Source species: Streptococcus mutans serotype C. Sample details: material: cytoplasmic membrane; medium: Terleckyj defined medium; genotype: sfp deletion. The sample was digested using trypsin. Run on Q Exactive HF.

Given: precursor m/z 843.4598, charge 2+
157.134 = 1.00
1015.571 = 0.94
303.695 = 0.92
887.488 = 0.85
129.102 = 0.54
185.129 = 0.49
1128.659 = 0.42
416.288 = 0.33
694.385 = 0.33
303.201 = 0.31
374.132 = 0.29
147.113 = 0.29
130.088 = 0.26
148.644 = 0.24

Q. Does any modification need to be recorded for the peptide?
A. No, there is none to report.

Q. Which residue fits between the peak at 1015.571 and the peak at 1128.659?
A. A residue mass of 113.084, that of leucine or isoleucine (L/I), matches the observed gap of 113.088.

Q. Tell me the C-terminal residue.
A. That is lysine (K).

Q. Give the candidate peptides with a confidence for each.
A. AINSGDIKDLNELGVK
Est. probability: 0.99
Lower-ranked matches: -

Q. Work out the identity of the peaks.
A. 147.113 (y1 +K); 303.201 (y3 +GV); 416.288 (y4 +L); 887.488 (y8); 1015.571 (y9 +K); 1128.659 (y10 +I); 694.385 (y13^2 +SGD); 185.129 (b2 +AI); 129.102 (y1-18); 130.088 (y1-17); 157.134 (a2); 374.132 (internal-NSGD)

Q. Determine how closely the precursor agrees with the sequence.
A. The m/z calculates to 843.4571, so the error is +3.3 ppm.

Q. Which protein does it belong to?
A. Peptide ABC transporter substrate-binding protein (IGS65_006550, A0AAX1K1D8), residues 149 to 164.

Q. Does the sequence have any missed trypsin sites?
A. 1, namely after K8.

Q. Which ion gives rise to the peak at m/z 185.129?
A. Assignment for m/z 185.129: b2, i.e. the first 2 residues (AI), charge 1+.